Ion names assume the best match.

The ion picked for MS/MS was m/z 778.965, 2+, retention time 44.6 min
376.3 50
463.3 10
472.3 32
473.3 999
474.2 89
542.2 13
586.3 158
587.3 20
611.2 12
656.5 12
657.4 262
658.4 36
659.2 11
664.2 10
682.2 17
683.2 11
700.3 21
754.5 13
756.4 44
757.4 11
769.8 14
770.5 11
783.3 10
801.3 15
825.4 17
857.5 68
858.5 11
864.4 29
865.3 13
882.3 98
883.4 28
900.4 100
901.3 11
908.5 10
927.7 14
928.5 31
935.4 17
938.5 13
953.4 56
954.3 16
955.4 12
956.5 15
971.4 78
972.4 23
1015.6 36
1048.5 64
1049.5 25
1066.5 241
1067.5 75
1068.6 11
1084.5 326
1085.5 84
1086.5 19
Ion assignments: y1 at 376.3, y2 at 473.3, y3 at 586.3, y4 at 657.4, y5 at 756.4, y6 at 857.5, y7 at 928.5, y8 at 1015.6, b7 at 700.3, b9 at 900.4, b10 at 971.4, b11 at 1084.5, b9-H2O at 882.3, b10-H2O at 953.4, b11-H2O at 1066.5, y2 M+1 at 474.2, y3 M+1 at 587.3, y5 M+1 at 757.4, y6 M+1 at 858.5, b9 M+1 at 901.3, b10-H2O M+1 at 954.3, b10 M+1 at 972.4, b11 M+1 at 1085.5
Match: LQTQASATVAIPK[TMT6plex] [99%]
Chemical formula: C66[13C]4H122N17[15N]O21
Calculated monoisotopic mass: 1555.9136 Da
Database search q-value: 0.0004
Protein match: Vigilin (HDLBP, Q00341)
Residues: 147-159
Organism: Homo sapiens
Measured neutral mass: 1555.915 Da
Residues whose order the peaks leave open: L1-A5

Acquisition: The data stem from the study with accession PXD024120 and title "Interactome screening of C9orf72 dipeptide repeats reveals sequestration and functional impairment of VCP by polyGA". Organism of origin: Homo sapiens. The digest was prepared with trypsin. Fragmentation was carried out by CID, with Orbitrap Fusion Lumos as the instrument. MS2 resolution: low (0.5 m/z tolerance).